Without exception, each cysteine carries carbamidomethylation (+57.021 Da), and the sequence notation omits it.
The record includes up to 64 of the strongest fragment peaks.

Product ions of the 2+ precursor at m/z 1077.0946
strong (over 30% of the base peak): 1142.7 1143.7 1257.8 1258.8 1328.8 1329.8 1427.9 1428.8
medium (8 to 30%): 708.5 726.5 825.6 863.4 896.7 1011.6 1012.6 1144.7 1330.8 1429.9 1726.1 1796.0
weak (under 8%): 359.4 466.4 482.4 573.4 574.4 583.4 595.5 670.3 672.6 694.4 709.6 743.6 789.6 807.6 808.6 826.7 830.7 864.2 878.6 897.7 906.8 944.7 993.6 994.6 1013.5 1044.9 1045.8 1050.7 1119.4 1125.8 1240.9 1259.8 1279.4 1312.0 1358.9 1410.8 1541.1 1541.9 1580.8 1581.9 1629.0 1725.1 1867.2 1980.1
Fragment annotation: [(1142.7, "y11+"), (1143.7, "y11+ M+1"), (1328.8, "y13+"), (1257.8, "y12+"), (1427.9, "y14+"), (863.4, "y17++"), (1011.6, "b10+"), (708.5, "b7-H2O+"), (726.5, "b7+"), (896.7, "b9+"), (825.6, "b8+"), (573.4, "y5+"), (830.7, "y8+"), (1580.8, "b16+"), (1045.8, "y10+"), (1581.9, "b16+ M+1"), (807.6, "b8-H2O+"), (993.6, "b10-H2O+"), (878.6, "b9-H2O+"), (944.7, "y9+"), (359.4, "y3+"), (709.6, "b7-H2O+ M+1"), (574.4, "y5+ M+1"), (1541.1, "y15+"), (743.6, "y7+"), (1725.1, "y17+"), (595.5, "b6-H2O+"), (672.6, "y6+"), (897.7, "b9+ M+1")]
Sequences that fit:
  ILDSPSIVADPTNSAVTLALR (99%)
PTMs: none
Share of listed intensity explained: 58%
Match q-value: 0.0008
From protein: Guanine nucleotide-binding protein-like 3 (GNL3, F1NLK0)
Precursor neutral mass: 2152.175 Da

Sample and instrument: The sample was sourced from Gallus gallus. The enzyme used for digestion was trypsin. For these measurements the instrument was LTQ Orbitrap Velos. Low-resolution MS/MS; allow 0.5 m/z on fragment masses.